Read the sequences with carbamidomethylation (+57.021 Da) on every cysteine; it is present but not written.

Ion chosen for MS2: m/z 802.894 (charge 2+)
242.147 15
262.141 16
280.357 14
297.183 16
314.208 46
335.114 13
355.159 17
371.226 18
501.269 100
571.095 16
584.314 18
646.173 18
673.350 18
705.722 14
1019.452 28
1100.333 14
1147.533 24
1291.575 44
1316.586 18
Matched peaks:
y2	262.141
y5	501.269
y11	1019.452
y13	1147.533
y15	1291.575
b2	314.208
b3	371.226
b7	673.350
b2-17	297.183
internal PAAD	355.159
Call: LK[+72.0211]GSGASSGDTAPAADK
Estimated probability: 40%
Not ruled out: none
Precursor neutral mass: 1603.773 Da

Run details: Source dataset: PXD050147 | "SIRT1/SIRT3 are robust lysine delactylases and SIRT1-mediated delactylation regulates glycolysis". The sample derives from Homo sapiens. HepG2 cell lysates were digested in solution with trypsin. Peptides were enriched with pan anti-Kla or pan anti-Kac antibody beads in NETN buffer, eluted with 0.1% TFA, and analysed label-free on a Q Exactive HF. Sample details: strain: HepG2; material: cells; health: hepatoblastoma; genotype: wild type; extract: lysine lactylation peptide enrichment (pan anti-Kla). The enzyme used for digestion was trypsin. Note that the data were acquired on Q Exactive HF with HCD fragmentation.